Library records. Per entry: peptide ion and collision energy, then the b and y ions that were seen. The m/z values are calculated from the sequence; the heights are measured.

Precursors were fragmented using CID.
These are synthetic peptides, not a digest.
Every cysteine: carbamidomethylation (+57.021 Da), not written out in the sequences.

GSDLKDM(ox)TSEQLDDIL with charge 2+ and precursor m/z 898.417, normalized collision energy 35
260.088 5 b3+
360.213 6 y3+
373.172 62 b4+
475.240 20 y4+
476.208 3 b9++
501.267 42 b5+
588.324 48 y5+
604.759 28 b11++
616.294 55 b6+
661.301 54 b12++
712.335 17 y12++
716.383 129 y6+
718.814 116 b13++
763.329 123 b7+
768.877 103 y13++
776.328 458 b14++
826.390 34 y14++
832.870 999 b15++
845.425 66 y7+
864.377 147 b8+
869.906 20 y15++
932.457 37 y8+
951.409 108 b9+
1033.505 49 y9+
1080.451 254 b10+
1180.540 39 y10+
1208.510 206 b11+
1295.567 67 y11+
1321.594 184 b12+
1423.662 71 y12+
1436.621 84 b13+
1536.746 45 y13+
1551.648 57 b14+
1651.773 2 y14+
1664.732 1 b15+

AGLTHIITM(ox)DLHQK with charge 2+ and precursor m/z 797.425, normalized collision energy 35
242.150 5 b3+
275.171 95 y2+
343.198 22 b4+
404.240 3 b8++
412.230 150 y3+
480.257 255 b5+
501.258 14 y8++
525.314 434 y4+
535.271 14 b10++
557.800 22 y9++
593.341 790 b6+
626.329 360 y10++
640.341 132 y5+
660.342 223 b12++
676.853 183 y11++
706.425 470 b7+
724.372 696 b13++
733.395 229 y12++
807.472 84 b8+
888.424 570 y7+
954.508 78 b9+
1001.508 999 y8+
1069.535 520 b10+
1114.593 448 y9+
1182.619 249 b11+
1251.651 115 y10+
1319.678 226 b12+
1352.699 21 y11+
1447.736 26 b13+
1465.783 10 y12+

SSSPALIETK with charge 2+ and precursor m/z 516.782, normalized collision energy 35
147.113 12 y1+
175.071 104 b2+
248.160 81 y2+
262.103 52 b3+
302.189 8 y5++
337.708 5 y6++
359.156 70 b4+
377.203 352 y3+
386.234 460 y7++
429.750 940 y8++
430.193 940 b5+
473.266 35 y9++
490.287 292 y4+
543.277 103 b6+
603.371 156 y5+
656.361 220 b7+
674.408 76 y6+
771.461 999 y7+
785.404 77 b8+
858.493 545 y8+
886.452 35 b9+
945.525 7 y9+

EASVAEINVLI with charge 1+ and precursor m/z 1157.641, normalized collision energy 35
387.187 30 b4+
458.225 8 b5+
458.297 8 y4+
571.381 67 y5+
587.267 62 b6+
700.351 260 b7+
700.424 260 y6+
771.461 16 y7+
814.394 83 b8+
870.529 6 y8+
913.463 999 b9+
957.562 38 y9+
1026.547 934 b10+
1028.599 21 y10+

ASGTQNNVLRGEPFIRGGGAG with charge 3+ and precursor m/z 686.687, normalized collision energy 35
216.098 2 b3+
261.119 2 y4+
294.167 2 y7++
317.146 14 b4+
318.141 11 y5+
416.227 369 y9++
445.204 19 b5+
474.242 42 y6+
480.749 7 y10++
509.259 8 y11++
521.275 97 b10++
549.786 44 b11++
559.247 15 b6+
587.310 222 y12++
587.326 222 y7+
614.307 532 b12++
643.852 127 y13++
673.290 10 b7+
693.386 45 y14++
734.394 56 y8+
736.368 23 b14++
750.408 87 y15++
772.358 22 b8+
792.910 36 b15++
807.429 236 y16++
831.447 999 y9+
870.961 28 b16++
871.458 247 y17++
885.442 21 b9+
899.471 11 b17++
921.982 73 y18++
927.982 30 b18++
950.493 265 y19++
956.493 31 b19++
960.490 12 y10+
992.011 13 b20++
994.009 13 y20++
1017.511 66 y11+
1041.544 6 b10+
1098.565 6 b11+
1227.608 135 b12+

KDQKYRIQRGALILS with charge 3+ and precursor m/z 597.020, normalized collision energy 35
219.134 32 y2+
244.129 21 b2+
332.177 2 b5++
332.218 2 y3+
365.235 1 y7++
372.188 3 b3+
410.227 9 b6++
429.264 1 y8++
445.302 3 y4+
485.806 1 y9++
500.283 10 b4+
516.339 13 y5+
530.799 11 b8++
563.856 19 y10++
573.361 4 y6+
608.849 11 b9++
637.360 5 b10++
645.388 71 y11++
663.346 3 b5+
672.878 13 b11++
709.436 37 y12++
729.420 102 b12++
729.462 102 y7+
773.465 457 y13++
785.962 999 b13++
819.447 17 b6+
830.978 845 y14++
842.504 602 b14++
857.520 1 y8+
932.531 6 b7+
970.604 7 y9+
1060.590 1 b8+
1126.705 1 y10+
1216.691 1 b9+

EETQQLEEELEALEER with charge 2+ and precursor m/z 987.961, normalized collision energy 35
304.162 157 y2+
360.140 8 b3+
433.204 633 y3+
488.199 24 b4+
546.288 468 y4+
559.272 1 y9++
616.257 60 b5+
617.325 863 y5+
680.336 1 y11++
729.341 174 b6+
744.365 23 y12++
746.368 743 y6+
808.394 72 y13++
858.384 247 b7+
858.918 247 y14++
859.452 710 y7+
923.439 8 y15++
988.495 4 y8+
1116.469 193 b9+
1117.537 813 y9+
1229.553 308 b10+
1246.580 999 y10+
1358.596 307 b11+
1359.664 742 y11+
1429.633 290 b12+
1487.722 259 y12+
1542.717 401 b13+
1615.781 29 y13+
1671.760 74 b14+
1716.829 18 y14+
1800.802 35 b15+

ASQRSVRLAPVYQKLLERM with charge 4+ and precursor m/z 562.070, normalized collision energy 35
159.076 1 b2+
218.105 1 y3++
222.122 8 b4++
262.484 1 b7+++
265.638 2 b5++
274.647 1 y4++
287.135 2 b3+
300.179 2 b8+++
306.159 38 y2+
306.513 38 y7+++
315.172 1 b6++
331.189 17 y5++
356.209 8 b10+++
389.232 2 b11+++
393.222 37 b7++
393.890 37 y9+++
395.236 51 y6++
426.241 5 y10+++
435.202 115 y3+
443.236 9 b4+
443.586 9 b12+++
449.764 30 b8++
449.920 30 y11+++
459.265 10 y7++
487.615 8 y12+++
539.648 16 y13+++
540.797 28 y8++
548.286 262 y4+
590.331 9 y9++
601.682 9 y15+++
629.337 22 b6+
638.858 38 y10++
653.716 10 y16+++
661.370 628 y5+
664.875 476 b12++
674.376 49 y11++
696.402 6 y17+++
699.408 15 b18+++
725.412 7 y18+++
728.905 999 b13++
785.438 20 b7+
789.465 179 y6+
792.952 322 b14++
849.494 9 b15++
858.503 3 y14++
898.522 7 b8+
906.036 2 b16++
917.524 26 y7+
969.559 1 b9+
970.557 2 b17++
980.070 1 y16++
1048.608 1 b18++
1066.612 1 b10+
1080.587 4 y8+
1165.680 1 b11+
1276.708 1 y10+
1328.743 1 b12+

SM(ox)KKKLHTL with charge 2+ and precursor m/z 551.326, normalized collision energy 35
233.150 146 y2+
235.075 154 b2+
246.136 15 b4++
363.170 57 b3+
370.208 202 y3+
370.245 202 y6++
434.292 280 y7++
435.255 774 b7++
483.293 121 y4+
485.779 999 b8++
491.265 135 b4+
507.810 49 y8++
611.388 369 y5+
619.360 109 b5+
732.444 165 b6+
739.482 438 y6+
867.577 306 y7+
869.503 210 b7+

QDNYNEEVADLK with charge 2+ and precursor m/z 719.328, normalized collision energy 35
244.093 81 b2+
260.197 411 y2+
358.136 57 b3+
375.224 297 y3+
402.211 1 y7++
446.261 693 y4+
459.232 73 y8++
521.199 71 b4+
540.764 25 y9++
545.329 475 y5+
597.786 51 y10++
635.242 44 b5+
655.299 17 y11++
674.372 563 y6+
764.285 31 b6+
803.415 502 y7+
893.327 51 b7+
917.457 999 y8+
992.396 64 b8+
1063.433 73 b9+
1080.521 232 y9+
1178.460 190 b10+
1194.564 249 y10+
1291.544 45 b11+
1309.591 38 y11+